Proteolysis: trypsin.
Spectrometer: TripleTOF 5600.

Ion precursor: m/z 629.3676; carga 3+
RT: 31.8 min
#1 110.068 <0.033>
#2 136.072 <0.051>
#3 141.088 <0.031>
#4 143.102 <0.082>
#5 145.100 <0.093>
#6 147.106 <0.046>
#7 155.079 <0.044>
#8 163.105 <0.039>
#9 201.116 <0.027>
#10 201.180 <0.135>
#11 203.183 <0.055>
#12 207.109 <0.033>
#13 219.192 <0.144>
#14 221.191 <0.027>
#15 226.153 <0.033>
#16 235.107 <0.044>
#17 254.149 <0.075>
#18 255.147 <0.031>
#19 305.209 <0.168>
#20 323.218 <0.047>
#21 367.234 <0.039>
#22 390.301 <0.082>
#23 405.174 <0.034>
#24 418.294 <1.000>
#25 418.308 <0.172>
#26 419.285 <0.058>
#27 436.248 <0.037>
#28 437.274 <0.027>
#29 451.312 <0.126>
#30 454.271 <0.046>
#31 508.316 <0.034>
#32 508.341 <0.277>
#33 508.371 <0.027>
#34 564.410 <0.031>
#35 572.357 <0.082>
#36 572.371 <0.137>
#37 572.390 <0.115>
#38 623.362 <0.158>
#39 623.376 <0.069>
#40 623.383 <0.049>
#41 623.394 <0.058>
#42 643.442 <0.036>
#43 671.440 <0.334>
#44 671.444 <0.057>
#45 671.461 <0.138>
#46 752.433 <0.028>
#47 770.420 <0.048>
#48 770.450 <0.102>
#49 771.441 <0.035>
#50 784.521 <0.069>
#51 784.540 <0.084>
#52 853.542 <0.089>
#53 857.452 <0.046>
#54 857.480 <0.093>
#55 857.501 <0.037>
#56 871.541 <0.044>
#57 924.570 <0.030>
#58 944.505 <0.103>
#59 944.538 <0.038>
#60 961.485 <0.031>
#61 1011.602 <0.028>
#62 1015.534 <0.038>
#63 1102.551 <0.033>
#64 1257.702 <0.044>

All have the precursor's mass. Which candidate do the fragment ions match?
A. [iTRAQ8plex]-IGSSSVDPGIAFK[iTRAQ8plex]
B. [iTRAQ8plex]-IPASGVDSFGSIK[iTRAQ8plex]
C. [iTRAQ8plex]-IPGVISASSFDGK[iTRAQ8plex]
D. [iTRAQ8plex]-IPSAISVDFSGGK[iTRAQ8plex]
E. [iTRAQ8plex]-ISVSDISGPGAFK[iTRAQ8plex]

Pick C, [iTRAQ8plex]-IPGVISASSFDGK[iTRAQ8plex]. The counts of b and y ions that match are 2 for A, 4 for B, 13 for C, 3 for D and 2 for E.

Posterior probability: 99%
What each peak is: internal SF = 235.107, internal PGV = 254.149, tag ion = 305.209, internal PGVI = 367.234, a1 = 390.301, b1 = 418.294, y1 = 451.312, y2 = 508.341, b3 = 572.371, y3 = 623.362, a4 = 643.442, b4 = 671.440, y4-H2O = 752.433, y4 = 770.420, b5 = 784.521, b6-H2O = 853.542, y5 = 857.480, b6 = 871.541, b7-H2O = 924.570, y6 = 944.505, b8-H2O = 1011.602, y7 = 1015.534, y8 = 1102.551